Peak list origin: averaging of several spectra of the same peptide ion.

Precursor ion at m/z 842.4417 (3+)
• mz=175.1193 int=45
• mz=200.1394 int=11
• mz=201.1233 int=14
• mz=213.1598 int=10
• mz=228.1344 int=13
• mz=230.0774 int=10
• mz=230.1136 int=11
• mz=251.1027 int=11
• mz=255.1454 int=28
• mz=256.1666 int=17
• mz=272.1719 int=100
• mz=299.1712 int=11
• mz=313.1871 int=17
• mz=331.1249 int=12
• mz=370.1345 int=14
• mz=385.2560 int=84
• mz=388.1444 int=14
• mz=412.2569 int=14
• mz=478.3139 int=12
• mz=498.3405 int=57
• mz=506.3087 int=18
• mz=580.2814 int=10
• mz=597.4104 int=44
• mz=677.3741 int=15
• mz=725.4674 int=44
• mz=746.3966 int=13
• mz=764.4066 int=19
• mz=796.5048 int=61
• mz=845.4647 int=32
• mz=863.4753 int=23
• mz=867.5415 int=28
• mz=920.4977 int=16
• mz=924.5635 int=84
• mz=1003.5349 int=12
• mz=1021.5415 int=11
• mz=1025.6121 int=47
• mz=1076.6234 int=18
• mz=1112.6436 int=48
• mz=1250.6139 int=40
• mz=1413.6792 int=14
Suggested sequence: AIALHGNSVGTGGDYSTGAAQVILPR
Probability: 0.99
Competing matches: none found
Modified residues: none
Chemical formula: C109H177N33O36
Calculated mass: 2524.3034 Da
Intensity explained: 92%
Stretches of unproven order: A1-A3, L4-H5, G6-N7, G12-D14
Ions assigned: {"y2": 272.1719, "y3": 385.2560, "y9": 924.5635, "y7": 796.5048, "y4": 498.3405, "y11": 1112.6436, "y10": 1025.6121, "y1": 175.1193, "y5": 597.4104, "y6": 725.4674, "b14": 1250.6139, "b9-H2O": 845.4647, "y8": 867.5415, "y2-NH3": 255.1454, "b9": 863.4753, "b8": 764.4066, "b5": 506.3087, "b3": 256.1666, "b10": 920.4977, "b7": 677.3741, "b15": 1413.6792, "int(AQVI)": 412.2569, "b8-H2O": 746.3966, "int(QV)": 228.1344, "a5": 478.3139, "int(TGGD)": 331.1249, "b11-H2O": 1003.5349, "int(AQV)": 299.1712, "b11": 1021.5415, "int(YS)": 251.1027, "int(QV-CO)": 200.1394, "int(TGA)": 230.1136, "int(GGD)": 230.0774, "int(VI)": 213.1598}

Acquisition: Sample from Escherichia coli. Note that fragmentation was by HCD.